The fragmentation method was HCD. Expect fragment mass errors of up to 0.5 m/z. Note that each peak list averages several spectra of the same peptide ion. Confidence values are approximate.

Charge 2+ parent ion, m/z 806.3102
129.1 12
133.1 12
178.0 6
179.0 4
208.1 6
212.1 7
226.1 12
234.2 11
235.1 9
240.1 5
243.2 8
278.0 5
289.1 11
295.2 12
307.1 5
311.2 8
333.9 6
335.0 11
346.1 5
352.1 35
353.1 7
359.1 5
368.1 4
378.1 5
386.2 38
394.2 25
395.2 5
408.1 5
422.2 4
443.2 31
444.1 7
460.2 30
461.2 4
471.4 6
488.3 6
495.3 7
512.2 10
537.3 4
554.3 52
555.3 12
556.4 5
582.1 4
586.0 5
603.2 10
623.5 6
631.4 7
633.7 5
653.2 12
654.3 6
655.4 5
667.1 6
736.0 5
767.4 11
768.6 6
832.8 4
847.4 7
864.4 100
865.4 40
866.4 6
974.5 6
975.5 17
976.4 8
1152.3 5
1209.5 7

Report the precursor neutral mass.
1610.606 Da, which is the difference m/z − 1.00728 multiplied by 2.

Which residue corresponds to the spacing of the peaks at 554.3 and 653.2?
The residue matching the gap of 98.9 is valine (V), residue mass 99.1.

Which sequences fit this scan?
QNC(cam)GC(cam)QPNVC(cam)C(cam)SK (confidence 0.99)

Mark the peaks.
y7: 864.4
y4: 554.3
y7 13C: 865.4
b3-NH3: 386.2
b4-NH3: 443.2
b4: 460.2
y3: 394.2
y8-NH3: 975.5
y5: 653.2
y4 13C: 555.3
b2-NH3: 226.1
y1-H2O: 129.1
y6: 767.4
y2: 234.2
b5-NH3: 603.2
b2: 243.2
y8-NH3 13C: 976.4
y7-NH3: 847.4
b4-NH3 13C: 444.1
y10: 1209.5
y5 13C: 654.3
y8-H2O: 974.5
y6 13C: 768.6
y3 13C: 395.2
y4-NH3: 537.3
b4 13C: 461.2

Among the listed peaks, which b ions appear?
b2 and b4.

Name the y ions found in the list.
y2, y3, y4, y5, y6, y7 and y10.

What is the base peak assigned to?
The signal at m/z 864.4 corresponds to y7, namely the last 7 residues (PNVCCSK), charge 1+.